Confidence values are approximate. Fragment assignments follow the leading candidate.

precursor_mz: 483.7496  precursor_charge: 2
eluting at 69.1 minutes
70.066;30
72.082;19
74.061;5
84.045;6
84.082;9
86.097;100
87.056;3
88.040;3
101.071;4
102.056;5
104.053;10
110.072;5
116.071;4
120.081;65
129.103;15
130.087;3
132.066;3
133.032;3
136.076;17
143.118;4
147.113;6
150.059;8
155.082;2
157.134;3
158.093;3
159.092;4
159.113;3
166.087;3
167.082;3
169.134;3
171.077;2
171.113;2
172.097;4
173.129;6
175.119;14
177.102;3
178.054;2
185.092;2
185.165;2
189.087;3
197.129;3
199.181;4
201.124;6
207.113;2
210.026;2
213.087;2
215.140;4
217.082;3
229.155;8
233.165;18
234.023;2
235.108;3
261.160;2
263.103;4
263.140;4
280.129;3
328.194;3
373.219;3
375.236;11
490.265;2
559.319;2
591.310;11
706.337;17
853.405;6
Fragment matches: y1 = 175.12 | y3 = 375.24 | y4 = 490.27 | y5 = 591.31 | y6 = 706.34 | y7 = 853.41 | b2 = 261.16 | y1-NH3 = 158.09 | a2 = 233.17 | internal SL-CO = 173.13 | internal DT-CO = 189.09 | internal SL = 201.12 | internal DT = 217.08 | internal FD-CO = 235.11 | internal FD = 263.10 | imm. T = 74.06 | imm. L/I = 86.10 | imm. D = 88.04 | imm. F = 120.08
Match: LFDTDSLR (0.99)
Modifications: none | Formula: C42H67N11O15 | Calculated mass: 965.4818 Da | Share of listed intensity explained: 54% | Order not shown by the fragments: S6-L7

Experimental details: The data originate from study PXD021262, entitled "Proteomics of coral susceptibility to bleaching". Experimental condition: organism: Montipora capitata; material: coral tissue and skeletal matrix. Proteolytic enzyme: trypsin. Instrument: Q Exactive (fragmentation by HCD).